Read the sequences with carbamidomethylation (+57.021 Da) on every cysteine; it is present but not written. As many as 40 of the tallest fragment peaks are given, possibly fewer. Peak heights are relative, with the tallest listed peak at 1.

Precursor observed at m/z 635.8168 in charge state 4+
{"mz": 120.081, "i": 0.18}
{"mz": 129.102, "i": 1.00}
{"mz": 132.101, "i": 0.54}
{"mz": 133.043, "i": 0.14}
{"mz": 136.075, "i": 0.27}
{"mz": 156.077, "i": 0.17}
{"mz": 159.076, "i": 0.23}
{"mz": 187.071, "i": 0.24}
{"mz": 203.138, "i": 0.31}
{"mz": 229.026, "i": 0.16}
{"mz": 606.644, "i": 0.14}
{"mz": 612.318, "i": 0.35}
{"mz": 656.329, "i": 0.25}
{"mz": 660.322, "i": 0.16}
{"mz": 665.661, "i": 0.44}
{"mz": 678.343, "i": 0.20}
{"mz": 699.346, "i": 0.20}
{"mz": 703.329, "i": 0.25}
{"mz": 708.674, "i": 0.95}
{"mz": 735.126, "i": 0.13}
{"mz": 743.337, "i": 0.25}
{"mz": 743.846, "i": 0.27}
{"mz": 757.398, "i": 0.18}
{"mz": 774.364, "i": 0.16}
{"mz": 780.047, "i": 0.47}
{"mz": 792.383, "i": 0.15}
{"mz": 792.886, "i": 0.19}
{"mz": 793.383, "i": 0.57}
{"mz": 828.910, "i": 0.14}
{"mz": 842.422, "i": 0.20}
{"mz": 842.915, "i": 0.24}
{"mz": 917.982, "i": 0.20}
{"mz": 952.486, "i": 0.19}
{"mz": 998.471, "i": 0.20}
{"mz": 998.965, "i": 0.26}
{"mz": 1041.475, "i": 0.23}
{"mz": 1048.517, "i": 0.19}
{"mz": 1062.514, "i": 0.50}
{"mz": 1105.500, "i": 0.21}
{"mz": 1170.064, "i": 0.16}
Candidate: KQESTEYRRQVQSLTCEVDAL
Probability: 90%
Not ruled out: none found
Mods: only the fixed ones | Monoisotopic mass: 2539.2337 Da | Matched intensity: 47% | Organism: Homo sapiens | Observed mass: 2539.238 Da
Marked peaks: 120.081 b2-H2O++, 132.101 y1+, 133.043 C(cam) immonium, 136.075 Y immonium, 159.076 internal-DA-CO, 187.071 internal-DA, 203.138 y2+, 612.318 b15+++, 656.329 y16+++, 665.661 b16+++, 703.329 b6+, 708.674 b17+++, 780.047 b19+++, 917.982 b15++, 1062.514 b17++

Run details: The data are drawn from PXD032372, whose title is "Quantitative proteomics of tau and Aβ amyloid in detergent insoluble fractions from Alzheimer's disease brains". The sample was taken from Homo sapiens. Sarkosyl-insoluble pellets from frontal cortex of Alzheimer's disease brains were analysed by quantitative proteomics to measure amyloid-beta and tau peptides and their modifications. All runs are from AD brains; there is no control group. Proteins were digested with Lys-N. Instrument: Orbitrap Eclipse; fragmentation: HCD.